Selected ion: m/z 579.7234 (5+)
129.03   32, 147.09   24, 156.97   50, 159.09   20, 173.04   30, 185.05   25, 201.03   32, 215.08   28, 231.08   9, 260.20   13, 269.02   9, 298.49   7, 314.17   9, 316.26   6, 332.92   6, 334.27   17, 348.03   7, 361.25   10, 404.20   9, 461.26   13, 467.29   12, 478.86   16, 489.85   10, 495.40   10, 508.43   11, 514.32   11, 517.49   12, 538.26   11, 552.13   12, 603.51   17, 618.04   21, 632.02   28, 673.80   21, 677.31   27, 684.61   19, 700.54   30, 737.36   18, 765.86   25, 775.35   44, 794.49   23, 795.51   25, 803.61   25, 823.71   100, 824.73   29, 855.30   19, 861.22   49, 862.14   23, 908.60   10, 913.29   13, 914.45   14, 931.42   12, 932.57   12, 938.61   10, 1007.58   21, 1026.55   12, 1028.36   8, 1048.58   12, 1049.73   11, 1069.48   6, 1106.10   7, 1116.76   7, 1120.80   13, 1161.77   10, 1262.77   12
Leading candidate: IAELSGNRPLTVIMHTIFQERDLLK (high)
Modified residues: none
Precursor error: -1.4 ppm
Explained intensity: 41%
Bonds covered: 14 of 24
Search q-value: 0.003
Protein: 3',5'-cyclic-AMP phosphodiesterase 4D (Pde4d, Q01063)
Residues: 350-374
Organism: Mus musculus
Neutral mass: 2893.581 Da
Residues whose order the peaks leave open: I1-A2, R8-P9, L10-I13, F18-L23
Ions assigned: y1+ +K = 147.09, y2+ +L = 260.20, y8+ = 1048.58, y9+ +I = 1161.77, y10+ +T = 1262.77, y10++ = 632.02, y11++ +H = 700.54, y12++ +M = 765.86, y18++ = 1106.10, y19+++ +N = 775.35, y21+++ +SG = 823.71, y22+++ +L = 861.22, b2+ +IA = 185.05, b3+ +E = 314.17, b5+ +LS = 514.32, b9+ = 938.61, y1-H2O+ = 129.03, a2+ = 156.97

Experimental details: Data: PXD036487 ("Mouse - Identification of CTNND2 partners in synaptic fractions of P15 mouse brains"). This sample is of Mus musculus origin. Sample conditions: strain: Swiss; material: brain synaptic membrane fraction; time: postnatal day 15. For digestion, trypsin was used. The instrument was Orbitrap Fusion, and the fragmentation method was HCD. Fragments were measured at unit resolution, so match them within 0.5 m/z.